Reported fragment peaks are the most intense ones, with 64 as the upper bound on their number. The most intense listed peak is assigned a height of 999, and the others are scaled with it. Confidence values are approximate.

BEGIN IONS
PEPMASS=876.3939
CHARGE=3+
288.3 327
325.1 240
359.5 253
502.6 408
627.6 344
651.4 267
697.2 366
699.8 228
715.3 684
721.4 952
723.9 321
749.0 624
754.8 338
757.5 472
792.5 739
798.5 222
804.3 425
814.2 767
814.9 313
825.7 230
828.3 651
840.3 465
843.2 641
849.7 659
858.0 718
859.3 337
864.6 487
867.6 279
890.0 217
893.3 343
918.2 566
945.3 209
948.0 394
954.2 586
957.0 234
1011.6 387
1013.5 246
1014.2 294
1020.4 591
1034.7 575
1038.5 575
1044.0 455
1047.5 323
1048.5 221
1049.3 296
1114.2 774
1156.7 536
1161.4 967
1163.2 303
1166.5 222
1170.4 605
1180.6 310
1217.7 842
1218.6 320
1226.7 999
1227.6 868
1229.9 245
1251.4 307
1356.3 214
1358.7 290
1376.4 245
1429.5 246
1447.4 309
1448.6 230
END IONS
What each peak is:
288.3  y2
359.5  y3
721.4  y6
792.5  y7
1020.4  y10
1180.6  y11
1251.4  y12
699.8  y13²⁺
757.5  y14²⁺
814.2  y15²⁺
849.7  y16²⁺
893.3  y17²⁺
957.0  y18²⁺
1013.5  y19²⁺
1049.3  y20²⁺
1156.7  y23²⁺
715.3  b8
843.2  b9
1376.4  b14
804.3  b16²⁺
890.0  b18²⁺
918.2  b19²⁺
954.2  b20²⁺
1011.6  b21²⁺
1170.4  b24²⁺
1358.7  b14-H2O
1429.5  b15-H2O
945.3  y9-H2O or b20-H2O²⁺
First choice: TDVGSAALQSALDFAC(cam)GNGADC(cam)SAIR
ID confidence: confident, 99%
Theoretical neutral mass: 2626.1752 Da
Bonds covered: 18 of 25
Order not fixed by the main ion series: T1-V3, G4-A6, G17-N18, C22-S23, I25-R26

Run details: Taxon: Oryza sativa. Experimental condition: material: undifferentiated cultured cells; extract: tryptic digest; fraction: IEF fraction 1. The peptides result from digestion with trypsin. Mass spectrometer used: LTQ Orbitrap. The fragment scans are low resolution (about ±0.5 m/z).